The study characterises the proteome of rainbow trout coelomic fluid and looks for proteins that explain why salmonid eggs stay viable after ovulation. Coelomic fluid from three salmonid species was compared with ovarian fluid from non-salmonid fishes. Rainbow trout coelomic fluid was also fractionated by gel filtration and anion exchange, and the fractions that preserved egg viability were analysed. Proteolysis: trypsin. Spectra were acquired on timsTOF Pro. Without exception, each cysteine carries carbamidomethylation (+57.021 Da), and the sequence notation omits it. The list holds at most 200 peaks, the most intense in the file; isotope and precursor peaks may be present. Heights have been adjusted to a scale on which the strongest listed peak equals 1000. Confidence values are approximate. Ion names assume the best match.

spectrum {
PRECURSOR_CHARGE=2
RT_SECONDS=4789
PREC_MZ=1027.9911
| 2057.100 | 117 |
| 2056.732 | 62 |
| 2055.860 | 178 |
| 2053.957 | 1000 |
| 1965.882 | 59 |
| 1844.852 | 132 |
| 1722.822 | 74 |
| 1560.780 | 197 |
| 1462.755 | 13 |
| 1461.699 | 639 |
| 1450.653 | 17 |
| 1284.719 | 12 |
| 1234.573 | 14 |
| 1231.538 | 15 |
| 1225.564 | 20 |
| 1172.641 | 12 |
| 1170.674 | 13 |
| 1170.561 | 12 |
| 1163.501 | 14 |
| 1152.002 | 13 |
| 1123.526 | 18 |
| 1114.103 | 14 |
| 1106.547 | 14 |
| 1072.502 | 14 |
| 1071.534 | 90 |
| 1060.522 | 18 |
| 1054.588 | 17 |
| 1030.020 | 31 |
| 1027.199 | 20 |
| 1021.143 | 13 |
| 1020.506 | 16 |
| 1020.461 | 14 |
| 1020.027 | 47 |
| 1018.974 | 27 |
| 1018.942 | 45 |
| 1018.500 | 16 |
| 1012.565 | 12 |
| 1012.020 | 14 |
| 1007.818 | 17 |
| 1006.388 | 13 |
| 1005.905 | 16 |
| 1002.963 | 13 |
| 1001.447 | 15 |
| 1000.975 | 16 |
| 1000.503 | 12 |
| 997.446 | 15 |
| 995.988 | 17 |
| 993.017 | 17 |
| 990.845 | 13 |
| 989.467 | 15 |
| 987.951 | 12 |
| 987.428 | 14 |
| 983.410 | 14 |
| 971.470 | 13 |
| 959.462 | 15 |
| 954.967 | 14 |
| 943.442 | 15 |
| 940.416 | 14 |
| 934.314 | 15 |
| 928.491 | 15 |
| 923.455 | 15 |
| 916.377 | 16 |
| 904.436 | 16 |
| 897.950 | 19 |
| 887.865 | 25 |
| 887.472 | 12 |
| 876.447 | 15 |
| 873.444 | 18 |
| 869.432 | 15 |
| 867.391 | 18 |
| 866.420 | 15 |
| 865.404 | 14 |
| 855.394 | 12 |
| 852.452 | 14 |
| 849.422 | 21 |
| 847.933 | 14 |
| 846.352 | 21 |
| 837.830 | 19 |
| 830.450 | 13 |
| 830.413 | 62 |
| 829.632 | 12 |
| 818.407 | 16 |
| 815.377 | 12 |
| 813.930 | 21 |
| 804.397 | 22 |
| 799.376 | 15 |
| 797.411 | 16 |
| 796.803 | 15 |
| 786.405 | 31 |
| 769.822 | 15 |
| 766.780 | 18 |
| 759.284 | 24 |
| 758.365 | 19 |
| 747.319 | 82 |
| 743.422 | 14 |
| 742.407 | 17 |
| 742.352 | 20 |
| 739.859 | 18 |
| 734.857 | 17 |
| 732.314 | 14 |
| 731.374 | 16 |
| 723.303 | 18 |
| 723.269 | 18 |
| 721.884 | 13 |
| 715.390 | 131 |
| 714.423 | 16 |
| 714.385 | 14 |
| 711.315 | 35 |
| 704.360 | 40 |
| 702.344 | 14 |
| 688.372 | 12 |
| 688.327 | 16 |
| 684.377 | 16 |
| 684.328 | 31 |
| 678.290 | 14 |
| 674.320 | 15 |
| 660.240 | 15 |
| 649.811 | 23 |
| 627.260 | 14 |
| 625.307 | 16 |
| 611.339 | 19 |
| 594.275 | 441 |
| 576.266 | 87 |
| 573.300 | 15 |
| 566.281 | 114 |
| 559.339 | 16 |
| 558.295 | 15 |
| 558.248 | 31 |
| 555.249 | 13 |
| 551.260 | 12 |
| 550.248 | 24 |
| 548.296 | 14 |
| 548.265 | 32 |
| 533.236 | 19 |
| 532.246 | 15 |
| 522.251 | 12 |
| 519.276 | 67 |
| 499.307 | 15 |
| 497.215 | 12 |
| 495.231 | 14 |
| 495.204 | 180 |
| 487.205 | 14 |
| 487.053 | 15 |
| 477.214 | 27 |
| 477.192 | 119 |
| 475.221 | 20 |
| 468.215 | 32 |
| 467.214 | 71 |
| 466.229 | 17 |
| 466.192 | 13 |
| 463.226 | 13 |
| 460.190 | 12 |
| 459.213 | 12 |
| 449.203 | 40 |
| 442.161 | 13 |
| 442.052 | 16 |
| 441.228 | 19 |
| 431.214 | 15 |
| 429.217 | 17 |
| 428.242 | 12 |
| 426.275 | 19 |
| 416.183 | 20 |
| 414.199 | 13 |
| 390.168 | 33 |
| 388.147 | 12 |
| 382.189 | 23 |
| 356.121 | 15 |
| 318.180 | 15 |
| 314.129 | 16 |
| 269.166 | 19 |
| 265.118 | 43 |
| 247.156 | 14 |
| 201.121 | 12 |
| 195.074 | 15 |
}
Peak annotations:
y4	519.28
y6	715.39
y7	830.41
y8	959.46
y12	1461.70
y13	1560.78
b4	495.20
b5	594.28
b10	1225.56
y3-17	431.21
y11-17^2	674.32
y15-17^2	904.44
y16-17^2	954.97
b3-18	314.13
b4-18	477.19
b5-18	576.27
a4	467.21
a5	566.28
precursor-18^2	1018.97
int. ELED	487.21
int. PYELED	747.32
a4 iso1	468.22
Best hit: ETTYVPYELEDPVACLR
Estimated confidence: 90%
Molecular formula: C91H139N21O31S
Theoretical neutral mass: 2053.9667 Da
Precursor mass error: +0.5 ppm
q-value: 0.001
Measured neutral mass: 2053.968 Da